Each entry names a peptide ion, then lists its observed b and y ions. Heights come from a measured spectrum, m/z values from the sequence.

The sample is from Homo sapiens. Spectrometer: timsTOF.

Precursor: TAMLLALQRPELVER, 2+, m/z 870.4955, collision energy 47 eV
304.133   999 (b3)
417.217   516 (b4)
516.314   604 (y4)
601.338   582 (b6)
645.357   263 (y5)
742.409   516 (y6)
1139.653   593 (y9)
1567.899   406 (y13)

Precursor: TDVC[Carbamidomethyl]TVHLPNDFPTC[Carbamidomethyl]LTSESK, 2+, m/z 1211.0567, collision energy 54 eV
450.219   739 (y4)
551.267   999 (y5)
813.356   718 (b7)
824.382   208 (y7)
926.440   708 (b8)
1023.493   312 (b9)
1252.563   94 (b11)

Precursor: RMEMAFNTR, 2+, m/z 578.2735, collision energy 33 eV
417.191   999 (b3)
537.278   898 (y4)
548.232   819 (b4)
608.315   528 (y5)
619.269   763 (b5)
739.356   685 (y6)
766.337   618 (b6)
868.398   775 (y7)
880.380   674 (b7)
981.428   258 (b8)
999.439   808 (y8)

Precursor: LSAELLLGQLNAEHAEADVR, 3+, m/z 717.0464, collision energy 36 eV
401.203   341 (b4)
514.287   303 (b5)
589.294   386 (y5)
660.331   702 (y6)
705.342   474 (y13++)
740.455   215 (b7)
797.390   999 (y7)
845.444   619 (b16++)
874.968   443 (y16++)
939.489   379 (y17++)
1111.513   63 (y10)

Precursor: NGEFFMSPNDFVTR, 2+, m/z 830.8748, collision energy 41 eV
301.114   991 (b3)
448.183   999 (b4)
522.303   507 (y4)
595.251   753 (b5)
813.324   161 (b7)
848.426   807 (y7)
935.458   392 (y8)
1066.499   346 (y9)
1213.567   484 (y10)
1360.635   161 (y11)

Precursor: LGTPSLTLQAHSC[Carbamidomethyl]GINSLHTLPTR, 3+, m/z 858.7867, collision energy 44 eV
272.160   331 (b3)
373.219   236 (y3)
462.767   680 (y8++)
486.303   461 (y4)
569.329   514 (b6)
587.351   260 (y5)
604.841   372 (y11++)
684.856   485 (y12++)
724.410   378 (y6)
728.372   491 (y13++)
796.902   431 (y14++)
832.420   999 (y15++)
896.450   343 (y16++)
924.526   313 (y8)
952.992   733 (y17++)
994.505   266 (b19++)
1003.515   349 (y18++)
1103.573   307 (y20++)
1151.653   142 (y10)
1152.100   473 (y21++)
1208.675   520 (y11)

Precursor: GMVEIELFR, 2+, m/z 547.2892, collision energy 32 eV
288.138   790 (b3)
564.314   767 (y4)
677.398   999 (y5)
806.441   488 (y6)
905.509   674 (y7)

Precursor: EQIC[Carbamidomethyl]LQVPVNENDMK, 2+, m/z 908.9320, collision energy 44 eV
371.193   142 (b3)
507.223   407 (y4)
531.223   462 (b4)
636.266   302 (y5)
644.307   222 (b5)
750.309   142 (y6)
772.366   734 (b6)
849.377   333 (y7)
871.434   358 (b7)
946.430   999 (y8)
1045.498   382 (y9)
1067.555   68 (b9)
1173.557   296 (y10)
1286.641   271 (y11)
1446.672   265 (y12)

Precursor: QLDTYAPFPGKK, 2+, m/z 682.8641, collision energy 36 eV
429.282   519 (y4)
576.350   435 (y5)
673.403   135 (y6)
744.440   999 (y7)
907.504   226 (y8)
1008.551   344 (y9)
1123.578   485 (y10)
1218.615   164 (b11)

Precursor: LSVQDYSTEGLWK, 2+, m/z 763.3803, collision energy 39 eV
333.192   556 (y2)
428.250   818 (b4)
446.276   454 (y3)
503.298   238 (y4)
543.277   874 (b5)
632.340   624 (y5)
733.388   999 (y6)
793.373   999 (b7)
820.420   443 (y7)
1080.484   738 (b10)
1098.510   522 (y9)
1193.568   307 (b11)
1226.569   114 (y10)

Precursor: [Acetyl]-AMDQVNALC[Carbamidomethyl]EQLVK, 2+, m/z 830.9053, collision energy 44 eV
245.095   606 (b2)
246.181   371 (y2)
359.265   320 (y3)
360.122   546 (b3)
487.324   393 (y4)
488.181   508 (b4)
587.249   508 (b5)
616.366   423 (y5)
701.292   47 (b6)
772.329   474 (b7)
776.397   670 (y6)
885.413   94 (b8)
889.481   470 (y7)
960.518   461 (y8)
1074.561   999 (y9)
1173.630   418 (y10)
1301.688   222 (y11)
1416.715   166 (y12)

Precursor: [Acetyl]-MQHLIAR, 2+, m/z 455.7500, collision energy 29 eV
302.117   255 (b2)
359.240   424 (y3)
439.176   307 (b3)
472.324   999 (y4)
552.260   260 (b4)
609.383   610 (y5)
665.344   212 (b5)
737.442   264 (y6)

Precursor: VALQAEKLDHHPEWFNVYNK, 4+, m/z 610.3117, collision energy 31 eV
424.219   688 (y3)
523.287   485 (y4)
598.790   427 (y9++)
612.335   348 (b6)
637.330   630 (y5)
667.320   427 (y10++)
734.881   652 (b13++)
735.849   659 (y11++)
784.399   188 (y6)
793.363   608 (y12++)
901.455   550 (b15++)
913.952   999 (y14++)
970.478   456 (y7)
1196.573   514 (y9)